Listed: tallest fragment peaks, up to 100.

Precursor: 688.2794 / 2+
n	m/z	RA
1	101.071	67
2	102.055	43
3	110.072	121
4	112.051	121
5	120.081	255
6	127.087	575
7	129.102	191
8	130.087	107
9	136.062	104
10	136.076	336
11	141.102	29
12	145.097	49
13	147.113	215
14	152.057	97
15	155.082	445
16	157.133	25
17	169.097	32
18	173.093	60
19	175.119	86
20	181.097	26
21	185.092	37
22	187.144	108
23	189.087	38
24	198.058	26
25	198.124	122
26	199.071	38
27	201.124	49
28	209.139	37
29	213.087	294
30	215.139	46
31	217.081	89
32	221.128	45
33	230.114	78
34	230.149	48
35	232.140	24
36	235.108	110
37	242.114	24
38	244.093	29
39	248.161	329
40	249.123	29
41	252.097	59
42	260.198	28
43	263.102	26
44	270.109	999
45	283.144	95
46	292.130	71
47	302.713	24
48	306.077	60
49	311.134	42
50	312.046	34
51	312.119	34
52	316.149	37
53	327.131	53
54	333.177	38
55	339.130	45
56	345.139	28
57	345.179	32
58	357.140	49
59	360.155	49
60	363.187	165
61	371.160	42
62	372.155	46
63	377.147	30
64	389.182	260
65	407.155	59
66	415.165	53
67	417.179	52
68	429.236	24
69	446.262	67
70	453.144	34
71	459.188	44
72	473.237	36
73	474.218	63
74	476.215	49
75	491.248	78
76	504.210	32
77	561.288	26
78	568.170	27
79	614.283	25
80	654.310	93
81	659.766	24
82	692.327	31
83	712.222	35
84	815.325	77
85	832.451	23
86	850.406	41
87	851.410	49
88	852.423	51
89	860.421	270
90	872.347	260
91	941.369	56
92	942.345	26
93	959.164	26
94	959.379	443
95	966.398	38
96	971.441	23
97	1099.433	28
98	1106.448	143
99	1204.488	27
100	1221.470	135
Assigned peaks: none made
Potential peptides: unassigned
Precursor neutral mass: 1374.544 Da

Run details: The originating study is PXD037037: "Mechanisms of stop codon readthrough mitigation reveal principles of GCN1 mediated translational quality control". The study covers Caenorhabditis elegans and Homo sapiens. Digestion was done with trypsin. Recorded with HCD fragmentation (instrument: Q Exactive HF).